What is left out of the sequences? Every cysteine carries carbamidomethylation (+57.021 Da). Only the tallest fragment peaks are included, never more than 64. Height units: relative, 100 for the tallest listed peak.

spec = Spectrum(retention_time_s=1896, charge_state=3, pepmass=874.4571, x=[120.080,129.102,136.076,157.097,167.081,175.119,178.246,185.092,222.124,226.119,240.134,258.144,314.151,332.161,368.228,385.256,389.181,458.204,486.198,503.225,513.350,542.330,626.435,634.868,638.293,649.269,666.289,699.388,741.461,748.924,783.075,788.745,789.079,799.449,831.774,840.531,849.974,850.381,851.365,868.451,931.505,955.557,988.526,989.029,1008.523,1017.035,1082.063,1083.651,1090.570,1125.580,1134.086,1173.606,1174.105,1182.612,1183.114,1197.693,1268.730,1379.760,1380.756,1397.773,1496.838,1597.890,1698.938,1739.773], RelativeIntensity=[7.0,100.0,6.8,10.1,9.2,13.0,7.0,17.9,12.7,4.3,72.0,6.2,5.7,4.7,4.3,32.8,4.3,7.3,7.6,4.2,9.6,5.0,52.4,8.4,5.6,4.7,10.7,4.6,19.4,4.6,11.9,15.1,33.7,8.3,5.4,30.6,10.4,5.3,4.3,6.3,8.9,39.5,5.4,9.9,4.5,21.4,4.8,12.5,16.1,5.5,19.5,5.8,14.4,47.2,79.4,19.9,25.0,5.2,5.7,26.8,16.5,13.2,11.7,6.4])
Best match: EKPSFGNYTTVEANKDVDLKPLR, 0.99
Mods: none
Chemical formula: C116H185N31O38
Mass error: -0.1 ppm
Intensity explained: 82%
Cleavages seen: 20 of 22
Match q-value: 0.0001
Neutral mass: 2620.349 Da
Annotated peaks:
  1183.114 y21++ 13C
  240.134 b2-H2O+
  626.435 y5+
  1182.612 y21++
  955.557 y8+
  789.079 y21+++ 13C
  385.256 y3+
  840.531 y7+
  1397.773 y12+
  1268.730 y11+
  1017.035 y18++
  1197.693 y10+
  1134.086 y20++
  741.461 y6+
  185.092 internal PS
  1496.838 y13+
  1090.570 y19++
  788.745 y21+++
  1174.105 y21-NH3++
  1597.890 y14+
  175.119 y1+
  1083.651 y9+
  1698.938 y15+
  666.289 internal PSFGNY
  849.974 y15++
  157.097 internal PS-CO
  989.029 y17++ 13C
  513.350 y4+
  167.081 internal PS-H2O
  931.505 y16++
  634.868 y11++
  799.449 y14++
  120.080 imm. F
  136.076 imm. Y
  868.451 parent-H2O+++
  258.144 b2+
  1173.606 y21-H2O++
  1380.756 y12-NH3+
  314.151 internal PSF-H2O
  1125.580 y20-NH3++
  988.526 y17++
  1379.760 y12-H2O+
  542.330 y9++
  1082.063 y19-NH3++
  332.161 internal PSF
  748.924 y13++
  699.388 y12++
  1008.523 y18-NH3++
  389.181 internal PSFG
  368.228 y3-NH3+
  503.225 internal PSFGN

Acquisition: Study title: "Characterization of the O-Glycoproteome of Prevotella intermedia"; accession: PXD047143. Sample from Prevotella intermedia ATCC 25611 = DSM 20706. The sample: strain: ATCC 25611. Digestion was done with trypsin. The instrument was Orbitrap Fusion Lumos.